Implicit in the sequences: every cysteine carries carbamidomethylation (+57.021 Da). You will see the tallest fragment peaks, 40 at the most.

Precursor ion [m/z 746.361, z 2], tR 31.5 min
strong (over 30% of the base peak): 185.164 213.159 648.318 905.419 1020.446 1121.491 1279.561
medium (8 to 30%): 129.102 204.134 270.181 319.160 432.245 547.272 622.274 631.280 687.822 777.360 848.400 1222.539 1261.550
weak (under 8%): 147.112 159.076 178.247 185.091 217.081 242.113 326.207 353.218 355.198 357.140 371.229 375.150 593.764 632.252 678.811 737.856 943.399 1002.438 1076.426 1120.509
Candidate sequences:
1) VLGTTDGAQ(+0.98)TDLDGK, near certain
Molecular formula: C61H102N16O27 | Matched intensity: 89% | Bonds covered: 13 of 14 | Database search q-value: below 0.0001
Ion assignments:
147.11,y1
204.13,y2
319.16,y3
432.25,y4
547.27,y5
648.32,y6
777.36,y7
848.40,y8
905.42,y9
1020.45,y10
1121.49,y11
1222.54,y12
1279.56,y13
213.16,b2
270.18,b3
371.23,b4
129.10,y1-H2O
1002.44,y10-H2O
1261.55,y13-H2O
631.28,y13-H2O++
687.82,y14-H2O++
353.22,b4-H2O
185.16,a2
159.08,int. GT
217.08,int. TD
375.15,int. GTTD

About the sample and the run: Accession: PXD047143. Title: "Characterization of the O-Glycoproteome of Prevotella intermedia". This one is from Prevotella intermedia ATCC 25611 = DSM 20706. Conditions of this sample: strain: ATCC 25611. Digest: trypsin. Which instrument? Orbitrap Fusion Lumos.